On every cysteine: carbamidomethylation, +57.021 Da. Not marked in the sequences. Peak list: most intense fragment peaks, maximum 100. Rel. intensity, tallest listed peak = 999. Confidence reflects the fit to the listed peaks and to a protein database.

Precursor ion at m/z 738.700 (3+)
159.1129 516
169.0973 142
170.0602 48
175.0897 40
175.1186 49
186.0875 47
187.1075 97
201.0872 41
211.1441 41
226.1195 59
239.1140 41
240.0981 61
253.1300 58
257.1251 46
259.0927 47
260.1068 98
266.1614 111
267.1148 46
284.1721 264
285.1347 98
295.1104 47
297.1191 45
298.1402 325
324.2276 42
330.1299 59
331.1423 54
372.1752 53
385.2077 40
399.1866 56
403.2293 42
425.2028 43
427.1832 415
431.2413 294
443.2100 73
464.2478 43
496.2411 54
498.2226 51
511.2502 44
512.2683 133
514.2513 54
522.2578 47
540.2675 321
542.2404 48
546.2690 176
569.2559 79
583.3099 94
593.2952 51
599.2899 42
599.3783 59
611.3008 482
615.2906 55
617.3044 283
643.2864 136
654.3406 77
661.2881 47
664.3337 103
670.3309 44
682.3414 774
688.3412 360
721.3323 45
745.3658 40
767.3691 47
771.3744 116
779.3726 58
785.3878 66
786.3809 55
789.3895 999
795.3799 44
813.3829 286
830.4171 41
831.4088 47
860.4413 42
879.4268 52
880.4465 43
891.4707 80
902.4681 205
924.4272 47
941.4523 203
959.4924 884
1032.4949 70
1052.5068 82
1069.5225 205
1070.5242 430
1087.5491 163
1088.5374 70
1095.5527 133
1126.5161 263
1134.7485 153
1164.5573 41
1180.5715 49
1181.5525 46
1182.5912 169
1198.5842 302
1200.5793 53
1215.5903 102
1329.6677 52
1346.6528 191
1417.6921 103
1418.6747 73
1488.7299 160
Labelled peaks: no ion series assigned
Shortlist: unknown
Neutral mass: 2213.078 Da

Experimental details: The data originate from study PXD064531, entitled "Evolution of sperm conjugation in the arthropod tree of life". The sample: organism: Cuerna striata; material: spermatostyles (pooled from several males); extract: SDS-PAGE gel slice, in-gel tryptic digest; fraction: gel slice 3. Digestion protease: trypsin. What were the spectra measured on? Orbitrap Fusion Lumos.